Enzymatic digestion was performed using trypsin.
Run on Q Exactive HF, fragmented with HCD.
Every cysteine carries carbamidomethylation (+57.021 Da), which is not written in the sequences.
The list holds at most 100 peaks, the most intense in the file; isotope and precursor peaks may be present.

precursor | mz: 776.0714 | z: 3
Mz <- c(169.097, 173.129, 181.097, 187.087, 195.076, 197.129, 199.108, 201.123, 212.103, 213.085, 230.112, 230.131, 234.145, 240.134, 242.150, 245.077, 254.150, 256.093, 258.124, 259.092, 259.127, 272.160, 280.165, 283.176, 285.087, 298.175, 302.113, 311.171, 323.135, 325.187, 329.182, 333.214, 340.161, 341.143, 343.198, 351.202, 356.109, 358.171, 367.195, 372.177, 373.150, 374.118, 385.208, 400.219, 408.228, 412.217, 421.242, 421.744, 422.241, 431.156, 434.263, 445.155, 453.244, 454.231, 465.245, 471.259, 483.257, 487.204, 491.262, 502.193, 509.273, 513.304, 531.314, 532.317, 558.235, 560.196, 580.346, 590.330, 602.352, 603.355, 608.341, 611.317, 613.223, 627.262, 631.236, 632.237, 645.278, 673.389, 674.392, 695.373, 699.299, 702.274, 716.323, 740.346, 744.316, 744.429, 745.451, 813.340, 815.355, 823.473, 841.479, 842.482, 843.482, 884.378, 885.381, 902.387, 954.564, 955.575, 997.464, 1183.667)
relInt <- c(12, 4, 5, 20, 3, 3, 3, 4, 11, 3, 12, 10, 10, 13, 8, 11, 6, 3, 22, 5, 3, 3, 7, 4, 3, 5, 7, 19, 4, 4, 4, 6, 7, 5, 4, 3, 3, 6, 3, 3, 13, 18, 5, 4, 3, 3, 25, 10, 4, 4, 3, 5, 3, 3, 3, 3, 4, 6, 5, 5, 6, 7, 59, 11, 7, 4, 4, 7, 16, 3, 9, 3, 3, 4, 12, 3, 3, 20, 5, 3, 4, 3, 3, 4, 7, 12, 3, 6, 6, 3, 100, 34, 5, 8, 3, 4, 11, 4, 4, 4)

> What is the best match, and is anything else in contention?
- AWDEEIASIQTQLPAAAPTVSK, near certain

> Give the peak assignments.
int. PA 169.097; int. SI-CO 173.129; int. PT-H2O 181.097; int. PT 199.108; int. SI 201.123; int. QT-H2O 212.103; int. QT 230.112; a2+ 230.131; y2+ 234.145; int. PAA 240.134; int. IQ 242.150; int. DE 245.077; int. IAS-H2O 254.150; b2+ 258.124; int. EE 259.092; b2+ M+1 259.127; int. IAS 272.160; int. PTV-H2O 280.165; int. PTV 298.175; int. WD 302.113; int. PAAA 311.171; int. IQT-H2O 325.187; int. SIQ 329.182; y3+ 333.214; int. QTQ-H2O 340.161; int. IQT 343.198; int. DEE-H2O 356.109; int. QTQ 358.171; int. EEI 372.177; b3+ 373.150; int. DEE 374.118; int. PTVS 385.208; int. ASIQ 400.219; int. PAAAP 408.228; y9++ 421.242; y9++ M+1 421.744; int. WDE 431.156; y4+ 434.263; int. IQTQ 471.259; int. DEEI 487.204; b4+ 502.193; int. PAAAPT 509.273; y5-H2O+ 513.304; y5+ 531.314; y5+ M+1 532.317; int. WDEE 560.196; y6+ 602.352; y6+ M+1 603.355; b5-H2O+ 613.223; b5+ 631.236; b5+ M+1 632.237; y7+ 673.389; y7+ M+1 674.392; a6+ 716.323; b6+ 744.316; y8+ 744.429; b7+ 815.355; y9-H2O+ 823.473; y9+ 841.479; y9+ M+1 842.482; y9+ M+2 843.482; b8-H2O+ 884.378; b8-H2O+ M+1 885.381; b8+ 902.387; y10+ 954.564; y10+ M+1 955.575; b9-H2O+ 997.464; y12+ 1183.667

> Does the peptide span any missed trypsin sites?
None present.

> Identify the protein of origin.
NADH dehydrogenase [ubiquinone] 1 beta subcomplex subunit 9 (C16A3.5, Q18036, Caenorhabditis elegans), residues 142 to 163.

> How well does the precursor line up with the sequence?
Using the theoretical m/z of 776.0690, one obtains an error of +3.1 ppm.